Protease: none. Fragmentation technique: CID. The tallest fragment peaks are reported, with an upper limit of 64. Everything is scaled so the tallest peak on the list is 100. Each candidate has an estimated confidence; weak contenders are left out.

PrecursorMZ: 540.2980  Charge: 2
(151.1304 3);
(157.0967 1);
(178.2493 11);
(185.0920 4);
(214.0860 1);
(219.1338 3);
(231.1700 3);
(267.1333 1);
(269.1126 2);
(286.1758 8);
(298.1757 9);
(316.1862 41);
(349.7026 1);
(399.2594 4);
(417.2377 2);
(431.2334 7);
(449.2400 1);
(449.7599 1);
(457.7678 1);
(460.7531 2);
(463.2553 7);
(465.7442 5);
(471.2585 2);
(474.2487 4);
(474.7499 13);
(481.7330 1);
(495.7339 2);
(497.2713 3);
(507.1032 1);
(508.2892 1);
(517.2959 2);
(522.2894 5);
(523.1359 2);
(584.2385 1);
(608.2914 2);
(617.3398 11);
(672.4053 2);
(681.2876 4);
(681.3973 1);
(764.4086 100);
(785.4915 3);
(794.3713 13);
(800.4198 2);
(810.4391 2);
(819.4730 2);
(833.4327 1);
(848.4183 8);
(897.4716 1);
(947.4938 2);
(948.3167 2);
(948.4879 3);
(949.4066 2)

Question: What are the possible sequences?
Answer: {"YPRSLFPSL": "secure, 99%"}

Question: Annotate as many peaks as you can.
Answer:
m/z 157.10: int PS-CO
m/z 185.09: int PS
m/z 219.13: y2+
m/z 298.18: y3-H2O+
m/z 316.19: y3+
m/z 431.23: b7++
m/z 449.76: y8-H2O++
m/z 463.26: y4+
m/z 465.74: b8-H2O++
m/z 474.75: b8++
m/z 617.34: b5+
m/z 764.41: b6+
m/z 819.47: y7+
m/z 948.49: b8+